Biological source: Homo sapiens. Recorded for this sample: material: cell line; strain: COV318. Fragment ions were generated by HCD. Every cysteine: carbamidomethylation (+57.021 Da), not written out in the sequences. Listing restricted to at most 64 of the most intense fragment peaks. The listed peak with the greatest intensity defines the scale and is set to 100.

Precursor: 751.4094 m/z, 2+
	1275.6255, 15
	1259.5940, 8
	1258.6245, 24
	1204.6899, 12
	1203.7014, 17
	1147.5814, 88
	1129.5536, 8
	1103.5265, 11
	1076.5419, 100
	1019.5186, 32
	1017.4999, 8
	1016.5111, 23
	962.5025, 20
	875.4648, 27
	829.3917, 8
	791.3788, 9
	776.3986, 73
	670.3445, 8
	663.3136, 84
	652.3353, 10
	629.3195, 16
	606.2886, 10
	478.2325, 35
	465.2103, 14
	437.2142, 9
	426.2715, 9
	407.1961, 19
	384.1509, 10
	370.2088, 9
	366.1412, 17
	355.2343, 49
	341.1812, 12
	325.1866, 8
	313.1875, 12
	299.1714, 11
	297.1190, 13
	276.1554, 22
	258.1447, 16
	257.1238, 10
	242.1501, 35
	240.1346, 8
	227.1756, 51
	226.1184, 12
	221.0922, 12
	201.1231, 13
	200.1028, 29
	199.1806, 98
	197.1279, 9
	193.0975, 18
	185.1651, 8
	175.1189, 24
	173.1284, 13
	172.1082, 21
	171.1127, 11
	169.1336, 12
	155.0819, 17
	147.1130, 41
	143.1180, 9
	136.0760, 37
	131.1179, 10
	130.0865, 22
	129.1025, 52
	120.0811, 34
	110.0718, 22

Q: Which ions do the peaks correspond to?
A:
mz,ion
147.1130,y1 +K
276.1554,y2 +E
407.1961,y3 +M
478.2325,y4 +A
606.2886,y5 +Q
663.3136,y6 +G
776.3986,y7 +L
875.4648,y8 +V
962.5025,y9 +S
1019.5186,y10 +G
1076.5419,y11 +G
1147.5814,y12 +A
227.1756,b2 +LL
355.2343,b3 +Q
426.2715,b4 +A
129.1025,y1-H2O
130.0865,y1-NH3
258.1447,y2-H2O
629.3195,y13-H2O²⁺
199.1806,a2
143.1180,int LG-CO
171.1127,int LG
172.1082,int QA-CO
200.1028,int QA
242.1501,int LQ
257.1238,int QAG
299.1714,int LGQ
313.1875,int LQA
370.2088,int LQAG

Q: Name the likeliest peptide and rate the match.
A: LLQAGGSVLGQAMEK
Confidence: 0.99

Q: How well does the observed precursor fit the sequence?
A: Calculated m/z 751.4058 implies an error of +4.8 ppm.

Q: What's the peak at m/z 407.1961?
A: Peak at m/z 407.1961, assigned y3: the last 3 residues (MEK), charge 1+.

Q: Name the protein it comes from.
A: Lanosterol 14-alpha demethylase (CYP51A1, Q16850), residues 12 to 26.